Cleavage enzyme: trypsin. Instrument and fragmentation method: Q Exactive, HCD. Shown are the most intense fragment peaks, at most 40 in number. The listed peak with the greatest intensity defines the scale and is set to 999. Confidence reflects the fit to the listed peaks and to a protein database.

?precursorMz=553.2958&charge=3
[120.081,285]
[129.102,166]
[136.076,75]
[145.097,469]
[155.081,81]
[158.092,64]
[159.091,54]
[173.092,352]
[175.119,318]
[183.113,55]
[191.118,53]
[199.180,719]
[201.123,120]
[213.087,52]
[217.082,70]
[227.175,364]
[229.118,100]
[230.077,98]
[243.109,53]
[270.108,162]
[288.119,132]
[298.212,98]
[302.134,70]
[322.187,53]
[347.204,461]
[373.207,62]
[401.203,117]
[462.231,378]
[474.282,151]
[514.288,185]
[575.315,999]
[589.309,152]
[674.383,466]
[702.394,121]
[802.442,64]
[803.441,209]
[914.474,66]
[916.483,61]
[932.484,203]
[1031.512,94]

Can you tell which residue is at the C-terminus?
R = arginine.

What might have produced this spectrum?
IIATDIDNQVLDTAR 99%

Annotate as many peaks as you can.
175.119 (y1+); 347.204 (y3+); 462.231 (y4+); 575.315 (y5+); 674.383 (y6+); 802.442 (y7+); 916.483 (y8+); 1031.512 (y9+); 227.175 (b2+); 298.212 (b3+); 514.288 (b5+); 158.092 (y1-NH3+); 199.180 (a2+); 145.097 (int(AT-CO)); 155.081 (int(AT-H2O)); 173.092 (int(AT)); 201.123 (int(DI-CO)); 217.082 (int(TD)); 229.118 (int(DI)); 230.077 (int(DN)); 243.109 (int(NQ)); 270.108 (int(ATD-H2O)); 288.119 (int(ATD)); 401.203 (int(IATD))